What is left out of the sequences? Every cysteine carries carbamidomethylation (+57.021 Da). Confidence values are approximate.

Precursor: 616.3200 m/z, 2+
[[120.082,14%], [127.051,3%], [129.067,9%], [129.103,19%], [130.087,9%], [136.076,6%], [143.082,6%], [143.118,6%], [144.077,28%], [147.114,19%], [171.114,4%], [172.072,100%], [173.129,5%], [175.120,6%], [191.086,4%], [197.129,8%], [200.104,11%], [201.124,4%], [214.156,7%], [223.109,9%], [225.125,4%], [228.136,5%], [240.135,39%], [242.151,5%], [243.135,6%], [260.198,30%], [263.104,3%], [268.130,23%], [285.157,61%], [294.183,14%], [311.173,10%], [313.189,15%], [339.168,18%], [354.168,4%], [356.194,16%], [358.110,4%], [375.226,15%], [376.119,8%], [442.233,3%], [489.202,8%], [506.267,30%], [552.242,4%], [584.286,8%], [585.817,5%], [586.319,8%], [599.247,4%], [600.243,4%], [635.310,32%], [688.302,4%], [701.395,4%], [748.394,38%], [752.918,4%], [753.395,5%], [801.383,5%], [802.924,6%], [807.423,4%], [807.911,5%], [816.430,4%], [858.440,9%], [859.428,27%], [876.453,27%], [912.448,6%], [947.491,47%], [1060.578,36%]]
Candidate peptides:
- [Carbamyl]-QLAQIEMDLK, 0.90
Modifications: carbamylation on the N-terminus
Molecular formula: C52H90N14O18S
Matched intensity: 73%
Bond coverage: 9 of 9
From protein: V-type proton ATPase subunit C 2 (ATP6V1C2, Q8NEY4)
Position in protein: 127-136
Species: Homo sapiens
Neutral mass: 1230.625 Da
Fragment matches: 129.103 is y1-H2O, 130.087 is y1-NH3, 144.077 is a1, 147.114 is y1, 172.072 is b1, 200.104 is internal AQ, 214.156 is internal QI-CO, 225.125 is internal IE-H2O, 242.151 is internal QI, 243.135 is internal IE, 260.198 is y2, 268.130 is b2-NH3, 285.157 is b2, 313.189 is internal LAQ, 339.168 is b3-NH3, 356.194 is b3, 358.110 is internal EMD-H2O, 375.226 is y3, 376.119 is internal EMD, 442.233 is internal AQIE, 489.202 is internal IEMD, 506.267 is y4, 635.310 is y5, 748.394 is y6, 858.440 is y7-H2O, 859.428 is y7-NH3, 876.453 is y7, 947.491 is y8, 1060.578 is y9

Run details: Organism: Homo sapiens. The digesting enzyme was trypsin. Spectra were acquired by HCD fragmentation.